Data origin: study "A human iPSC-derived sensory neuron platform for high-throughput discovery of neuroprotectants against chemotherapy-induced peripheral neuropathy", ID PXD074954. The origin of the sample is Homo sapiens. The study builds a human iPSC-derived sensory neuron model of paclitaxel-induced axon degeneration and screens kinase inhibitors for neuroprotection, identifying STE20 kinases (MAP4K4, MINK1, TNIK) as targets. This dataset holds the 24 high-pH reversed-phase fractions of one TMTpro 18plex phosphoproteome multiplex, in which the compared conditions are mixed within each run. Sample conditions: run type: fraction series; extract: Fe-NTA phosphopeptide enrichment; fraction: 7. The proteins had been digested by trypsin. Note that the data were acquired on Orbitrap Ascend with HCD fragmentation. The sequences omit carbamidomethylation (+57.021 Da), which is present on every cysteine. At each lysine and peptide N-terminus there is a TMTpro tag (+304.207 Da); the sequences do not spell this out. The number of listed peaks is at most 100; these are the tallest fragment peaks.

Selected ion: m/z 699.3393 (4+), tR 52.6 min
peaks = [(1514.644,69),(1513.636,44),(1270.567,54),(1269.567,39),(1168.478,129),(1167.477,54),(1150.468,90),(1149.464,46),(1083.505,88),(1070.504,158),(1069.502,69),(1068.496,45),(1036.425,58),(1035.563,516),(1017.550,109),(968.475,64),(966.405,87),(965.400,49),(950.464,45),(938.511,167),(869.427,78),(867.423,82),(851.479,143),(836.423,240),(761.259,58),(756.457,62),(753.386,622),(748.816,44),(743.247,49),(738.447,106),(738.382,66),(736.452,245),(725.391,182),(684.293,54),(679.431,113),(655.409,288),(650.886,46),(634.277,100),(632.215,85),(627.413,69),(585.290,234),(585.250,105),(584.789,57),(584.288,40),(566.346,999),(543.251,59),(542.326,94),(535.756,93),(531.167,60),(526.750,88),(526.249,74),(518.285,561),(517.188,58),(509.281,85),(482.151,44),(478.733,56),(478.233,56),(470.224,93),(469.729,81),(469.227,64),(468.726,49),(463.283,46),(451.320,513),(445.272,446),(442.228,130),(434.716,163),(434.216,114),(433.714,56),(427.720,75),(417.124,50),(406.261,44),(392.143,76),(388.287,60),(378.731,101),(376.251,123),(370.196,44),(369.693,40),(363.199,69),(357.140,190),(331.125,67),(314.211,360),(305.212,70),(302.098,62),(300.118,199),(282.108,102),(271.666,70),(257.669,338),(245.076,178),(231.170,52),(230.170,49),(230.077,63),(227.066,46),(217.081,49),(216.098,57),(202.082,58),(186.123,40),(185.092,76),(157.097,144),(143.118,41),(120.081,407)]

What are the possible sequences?
AS[Phospho]PITNDGEDEFVPSDGLDK
Posterior probability: 99%

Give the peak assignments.
566.346 -> y_2 | 753.386 -> b_4 | 518.285 -> y_7²⁺ | 1035.563 -> y_7 | 451.320 -> y_1 | 445.272 -> b_2-H3PO4 | 120.081 -> imm. F | 655.409 -> b_4-H3PO4 | 736.452 -> y_4 | 836.423 -> b_5-H2O | 300.118 -> internal PSD | 357.140 -> internal PSDG | 725.391 -> a_4 | 245.076 -> internal ED | 938.511 -> y_6 | 157.097 -> internal PS-CO | 851.479 -> y_5 | 376.251 -> b_1 | 679.431 -> y_3 | 1017.550 -> y_7-H2O | 585.250 -> internal PSDGLD | 282.108 -> internal PSD-H2O | 542.326 -> b_3-H3PO4 | 470.224 -> internal PSDGL | 1083.505 -> b_7 | 509.281 -> y_7-H2O²⁺ | 392.143 -> internal DEF | 185.092 -> internal PS | 305.212 -> whole tag | 1514.644 -> b_11+i | 1069.502 -> y_17-NH3²⁺ | 331.125 -> internal TND | 968.475 -> b_6 | 230.077 -> internal ND | 756.457 -> b_5-H3PO4 | 302.098 -> internal DGE | 543.251 -> b_2 | 202.082 -> internal ND-CO | 216.098 -> internal TN | 1270.567 -> b_9+i | 417.124 -> internal DGED | 217.081 -> internal ED-CO | 227.066 -> internal ED-H2O | 950.464 -> b_6-H2O | 1513.636 -> b_11 | 1269.567 -> b_9